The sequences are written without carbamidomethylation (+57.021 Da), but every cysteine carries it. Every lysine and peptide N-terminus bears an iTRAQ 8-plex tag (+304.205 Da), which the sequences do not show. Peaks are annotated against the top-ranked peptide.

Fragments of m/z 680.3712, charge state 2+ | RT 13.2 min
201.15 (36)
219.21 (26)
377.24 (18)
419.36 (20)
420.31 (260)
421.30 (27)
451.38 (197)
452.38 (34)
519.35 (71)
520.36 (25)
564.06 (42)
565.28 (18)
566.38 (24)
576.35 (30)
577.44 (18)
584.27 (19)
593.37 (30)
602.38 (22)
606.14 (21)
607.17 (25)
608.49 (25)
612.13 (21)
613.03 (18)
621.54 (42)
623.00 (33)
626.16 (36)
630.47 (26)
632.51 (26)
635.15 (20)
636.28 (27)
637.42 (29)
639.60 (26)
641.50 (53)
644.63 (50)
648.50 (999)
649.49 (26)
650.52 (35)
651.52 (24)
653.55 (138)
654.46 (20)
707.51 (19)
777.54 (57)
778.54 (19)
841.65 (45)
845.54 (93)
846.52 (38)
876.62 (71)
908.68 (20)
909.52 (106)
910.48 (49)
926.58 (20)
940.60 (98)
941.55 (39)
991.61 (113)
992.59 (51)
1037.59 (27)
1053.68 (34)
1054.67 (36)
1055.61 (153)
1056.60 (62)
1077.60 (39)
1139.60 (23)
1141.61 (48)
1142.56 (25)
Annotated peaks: b1 = 420.31 | y1 = 451.38 | y1 isotope = 452.38 | b2 = 519.35 | b2 isotope = 520.36 | y2 = 566.38 | b3 = 576.35 | y3 = 637.42 | y5 = 841.65 | b6 = 909.52 | b6 isotope = 910.48 | y6 = 940.60 | y6 isotope = 941.55
Possible identities:
1. DVGM(ox)ADK | 0.99
Molecular formula: C43[13C]14H98N14[15N]2O19S; Mass error: -3.4 ppm; Explained intensity: 26%; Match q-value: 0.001; Source protein: Dynactin subunit 4 (Dctn4, Q9QUR2); Location: 120-126; Measured neutral mass: 1358.728 Da; Order not fixed by the main ion series: none

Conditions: Organism: Rattus rattus. Recorded for this sample: material: INS-1E insulinoma cells; strain: INS-1E. Protein digestion was performed with trypsin. Mass spectrometer: LTQ Orbitrap Velos. Fragmentation method: CID. Fragment m/z values are accurate only to about 0.5.